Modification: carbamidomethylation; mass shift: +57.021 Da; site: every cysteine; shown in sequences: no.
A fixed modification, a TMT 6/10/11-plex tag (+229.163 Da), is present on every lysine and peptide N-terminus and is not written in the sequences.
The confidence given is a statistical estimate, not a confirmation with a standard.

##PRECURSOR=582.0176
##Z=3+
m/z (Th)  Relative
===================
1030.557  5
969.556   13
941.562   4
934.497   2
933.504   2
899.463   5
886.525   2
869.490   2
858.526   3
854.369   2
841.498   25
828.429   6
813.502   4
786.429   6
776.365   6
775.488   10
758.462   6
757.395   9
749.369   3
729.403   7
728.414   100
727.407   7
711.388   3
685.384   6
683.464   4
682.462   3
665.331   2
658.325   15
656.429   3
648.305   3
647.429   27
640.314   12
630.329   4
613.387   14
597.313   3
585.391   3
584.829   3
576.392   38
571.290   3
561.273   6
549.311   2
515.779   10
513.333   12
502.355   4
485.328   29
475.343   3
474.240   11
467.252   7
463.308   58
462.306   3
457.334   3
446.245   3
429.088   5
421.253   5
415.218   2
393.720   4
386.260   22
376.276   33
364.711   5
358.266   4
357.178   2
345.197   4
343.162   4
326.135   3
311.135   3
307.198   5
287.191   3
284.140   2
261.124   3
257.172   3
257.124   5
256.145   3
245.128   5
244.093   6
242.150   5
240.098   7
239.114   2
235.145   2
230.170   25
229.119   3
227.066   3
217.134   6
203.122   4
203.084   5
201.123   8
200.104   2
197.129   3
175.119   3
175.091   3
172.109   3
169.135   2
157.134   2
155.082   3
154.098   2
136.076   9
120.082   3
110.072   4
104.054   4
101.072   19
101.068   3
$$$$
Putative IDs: {"GVVQDLQQAISK": "99%"}
Formula: C71[13C]8H136N18[15N]2O23
Theoretical neutral mass: 1743.0296 Da
Intensity explained: 61%
Peak identities: b5 (728.414); y2 (463.308); y3 (576.392); y1 (376.276); b3 (485.328); y4 (647.429); intact tag (230.170); b6 (841.498); b2 (386.260); Q immonium (101.072); b4 (613.387); b7 (969.556); y5 (775.488); internal IS (201.123); internal QD (244.093); y5-NH3 (758.462); internal QQ (257.124); internal LQ (242.150); a7 (941.562); internal VQD (343.162); a6 (813.502); a2 (358.266); b1 (287.191); internal QA-CO (172.109); internal DL (229.119); b5-NH3 (711.388); a4 (585.391); a3 (457.334); internal QDL (357.178); internal QA (200.104); y6-NH3 (886.525)

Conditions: The sample originates from Rattus norvegicus. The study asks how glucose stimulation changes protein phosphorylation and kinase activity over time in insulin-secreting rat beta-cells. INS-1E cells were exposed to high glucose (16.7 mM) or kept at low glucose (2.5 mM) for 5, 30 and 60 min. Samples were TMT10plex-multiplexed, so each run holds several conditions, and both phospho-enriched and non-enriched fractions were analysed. Sample conditions: strain: INS-1E; material: cell lysate; medium: Krebs-Ringer bicarbonate HEPES buffer; multiplexed conditions: high glucose 16.7 mM and low glucose 2.5 mM at 5, 30 and 60 min. The proteins underwent trypsin digestion. The instrument was LTQ Orbitrap Elite.